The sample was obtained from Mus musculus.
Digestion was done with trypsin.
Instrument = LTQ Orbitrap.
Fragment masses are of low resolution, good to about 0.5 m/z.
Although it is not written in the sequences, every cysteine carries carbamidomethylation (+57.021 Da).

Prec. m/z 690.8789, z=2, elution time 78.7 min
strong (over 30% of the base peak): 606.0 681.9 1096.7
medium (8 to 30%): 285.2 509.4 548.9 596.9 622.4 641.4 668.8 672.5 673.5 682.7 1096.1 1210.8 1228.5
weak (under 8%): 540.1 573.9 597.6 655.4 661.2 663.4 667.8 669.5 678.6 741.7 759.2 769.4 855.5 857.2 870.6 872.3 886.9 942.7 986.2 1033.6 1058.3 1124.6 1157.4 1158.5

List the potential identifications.
GINPETFLNEIK[Label:13C(6)] [firm, 99%]

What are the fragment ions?
b3 at 285.2 | y4 at 509.4 | y9^2 at 548.9 | y10-18^2 at 596.9 | y10^2 at 606.0 | y5 at 622.4 | precursor-18^2 at 681.9 | b7 at 759.2 | y6 at 769.4 | b8-17 at 855.5 | y7 at 870.6 | b8 at 872.3 | y9 at 1096.7 | y10 at 1210.8 | b11 at 1228.5

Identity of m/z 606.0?
The ion y10^2 gives the peak at m/z 606.0; it corresponds to the last 10 residues (NPETFLNEIK), charge 2+.

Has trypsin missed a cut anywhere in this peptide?
It has none.